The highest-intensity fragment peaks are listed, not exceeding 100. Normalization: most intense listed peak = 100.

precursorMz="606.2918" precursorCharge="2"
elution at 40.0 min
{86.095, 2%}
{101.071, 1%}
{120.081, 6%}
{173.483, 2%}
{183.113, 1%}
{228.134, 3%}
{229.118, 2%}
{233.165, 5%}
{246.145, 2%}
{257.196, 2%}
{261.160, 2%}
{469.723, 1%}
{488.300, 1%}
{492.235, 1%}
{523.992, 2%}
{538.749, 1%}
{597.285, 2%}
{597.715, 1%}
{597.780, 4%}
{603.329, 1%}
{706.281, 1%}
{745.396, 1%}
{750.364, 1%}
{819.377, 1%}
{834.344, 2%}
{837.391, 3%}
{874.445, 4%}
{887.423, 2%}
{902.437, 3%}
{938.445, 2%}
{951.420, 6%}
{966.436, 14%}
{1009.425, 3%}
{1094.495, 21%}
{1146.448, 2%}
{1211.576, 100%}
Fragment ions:
* 246.15 = y2+
* 951.42 = y8+
* 261.16 = b2+
* 488.30 = b4+
* 603.33 = b5+
* 750.36 = b6+
* 837.39 = b7+
* 966.44 = b8+
* 1094.50 = b9+
* 228.13 = y2-H2O+
* 229.12 = y2-NH3+
* 887.42 = y8-CH4SO+
* 819.38 = b7-H2O+
* 902.44 = b8-CH4SO+
* 538.75 = b9-H2O++
* 233.17 = a2+
* 938.45 = a8+
* 597.29 = prec-H2O++
* 597.78 = prec-NH3++
* 1211.58 = prec+
* 86.10 = imm. L/I
* 101.07 = imm. Q
* 120.08 = imm. F
Proposed sequence: FLARDM[Oxidation]SEQV
Probability correct: 0.99
Formula: C51H82N14O18S
Calculated monoisotopic mass: 1210.5652 Da
Bond coverage: 7 of 9
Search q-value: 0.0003
From protein: Mediator of RNA polymerase II transcription subunit 16 (MED16, Q9Y2X0)
Taxon: Homo sapiens
Measured neutral mass: 1210.569 Da

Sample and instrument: This sample is of Homo sapiens origin. Recorded for this sample: run type: fraction series; strain: SK-N-MC expressing HLA-A*02:01; material: cells; health: Ewing sarcoma; treatment: untreated; extract: HLA class I peptides (bb7.2 immunoprecipitation); fraction: 7. The peptides under study were measured in the absence of a protease digestion step. The mass spectrometer used for acquisition was Orbitrap Fusion.